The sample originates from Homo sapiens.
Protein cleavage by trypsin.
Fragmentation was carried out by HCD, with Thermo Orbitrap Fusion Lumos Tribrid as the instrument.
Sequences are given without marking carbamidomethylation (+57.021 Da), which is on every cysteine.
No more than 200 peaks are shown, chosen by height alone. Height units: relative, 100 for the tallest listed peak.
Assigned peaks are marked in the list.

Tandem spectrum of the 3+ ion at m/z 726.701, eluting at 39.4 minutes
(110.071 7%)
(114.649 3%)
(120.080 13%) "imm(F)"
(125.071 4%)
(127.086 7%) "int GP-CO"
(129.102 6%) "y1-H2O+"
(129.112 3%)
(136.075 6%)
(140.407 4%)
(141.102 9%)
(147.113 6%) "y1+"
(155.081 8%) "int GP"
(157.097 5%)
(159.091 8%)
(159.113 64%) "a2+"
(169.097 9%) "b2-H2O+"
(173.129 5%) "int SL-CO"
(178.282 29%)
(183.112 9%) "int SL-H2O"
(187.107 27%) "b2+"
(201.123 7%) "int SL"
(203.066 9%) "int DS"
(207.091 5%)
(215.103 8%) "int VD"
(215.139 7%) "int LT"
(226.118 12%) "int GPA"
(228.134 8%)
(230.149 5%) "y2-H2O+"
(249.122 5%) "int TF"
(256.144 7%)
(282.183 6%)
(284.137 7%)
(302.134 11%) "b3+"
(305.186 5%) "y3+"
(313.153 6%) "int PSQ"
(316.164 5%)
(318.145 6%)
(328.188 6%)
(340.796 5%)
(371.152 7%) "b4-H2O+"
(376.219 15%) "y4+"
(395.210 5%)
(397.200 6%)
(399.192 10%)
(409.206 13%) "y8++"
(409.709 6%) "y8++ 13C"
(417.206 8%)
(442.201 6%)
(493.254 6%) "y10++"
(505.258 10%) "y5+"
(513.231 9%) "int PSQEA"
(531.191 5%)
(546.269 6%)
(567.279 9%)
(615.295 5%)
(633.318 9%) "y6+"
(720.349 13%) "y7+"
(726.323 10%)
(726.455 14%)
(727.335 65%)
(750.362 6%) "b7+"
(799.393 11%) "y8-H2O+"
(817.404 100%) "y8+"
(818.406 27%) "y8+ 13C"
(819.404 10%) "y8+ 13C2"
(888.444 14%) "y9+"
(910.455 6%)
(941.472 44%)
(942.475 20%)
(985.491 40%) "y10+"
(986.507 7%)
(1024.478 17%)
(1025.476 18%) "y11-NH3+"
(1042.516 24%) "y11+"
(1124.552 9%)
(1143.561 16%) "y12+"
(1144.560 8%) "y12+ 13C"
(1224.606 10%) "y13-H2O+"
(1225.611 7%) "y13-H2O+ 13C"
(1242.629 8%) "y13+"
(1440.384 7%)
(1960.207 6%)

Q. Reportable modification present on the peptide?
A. No modifications to list.

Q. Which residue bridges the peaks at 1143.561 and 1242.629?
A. The step is 99.068; valine (V) has residue mass 99.068 and matches it.

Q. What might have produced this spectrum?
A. SVDSLTFSVVTGPAPSQEAGTK (99%)